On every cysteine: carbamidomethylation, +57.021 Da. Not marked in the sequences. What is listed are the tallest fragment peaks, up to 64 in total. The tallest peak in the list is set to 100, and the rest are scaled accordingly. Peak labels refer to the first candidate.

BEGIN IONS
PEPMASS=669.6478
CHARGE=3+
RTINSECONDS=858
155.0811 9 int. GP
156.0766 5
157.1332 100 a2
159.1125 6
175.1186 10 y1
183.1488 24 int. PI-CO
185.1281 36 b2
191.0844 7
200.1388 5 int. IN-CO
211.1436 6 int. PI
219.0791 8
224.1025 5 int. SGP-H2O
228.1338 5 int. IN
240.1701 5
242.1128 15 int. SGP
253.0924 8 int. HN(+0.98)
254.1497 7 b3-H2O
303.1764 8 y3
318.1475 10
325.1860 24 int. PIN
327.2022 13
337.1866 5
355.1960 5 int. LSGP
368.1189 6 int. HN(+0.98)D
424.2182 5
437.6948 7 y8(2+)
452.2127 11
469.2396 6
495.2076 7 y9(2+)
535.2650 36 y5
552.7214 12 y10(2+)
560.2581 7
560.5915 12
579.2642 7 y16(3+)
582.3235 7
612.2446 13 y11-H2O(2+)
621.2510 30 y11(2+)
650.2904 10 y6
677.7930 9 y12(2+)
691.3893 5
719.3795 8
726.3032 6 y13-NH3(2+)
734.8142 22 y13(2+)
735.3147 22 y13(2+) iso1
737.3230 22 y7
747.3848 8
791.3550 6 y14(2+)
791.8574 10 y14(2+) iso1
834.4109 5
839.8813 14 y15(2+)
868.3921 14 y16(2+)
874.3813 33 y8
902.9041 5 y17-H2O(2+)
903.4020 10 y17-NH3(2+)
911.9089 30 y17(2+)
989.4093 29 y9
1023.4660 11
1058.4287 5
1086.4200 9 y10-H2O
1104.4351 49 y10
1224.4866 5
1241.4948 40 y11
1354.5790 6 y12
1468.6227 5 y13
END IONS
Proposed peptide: ALSGPINIHN(+0.98)DHSDTMGAR (0.99)
Modified residues: deamidation on N10
Formula: C82H131N27O30S
Calculated monoisotopic mass: 2005.9276 Da
Matched intensity: 83%
Bond coverage: 15 of 18
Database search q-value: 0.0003
Taxon: Acetivibrio thermocellus
Order taken from the database: A1-L2, T15-M16, G17-A18

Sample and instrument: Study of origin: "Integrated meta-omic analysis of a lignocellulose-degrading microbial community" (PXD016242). Sample details: organism: SEM1b microbial consortium (Ruminiclostridium thermocellum, Coprothermobacter proteolyticus, Methanothermobacter thermautotrophicus and others); material: cells from culture; medium: spruce cellulose medium; time: 18 h. Enzymatic digestion was performed using trypsin. Mass spectrometer Q Exactive, fragmentation HCD.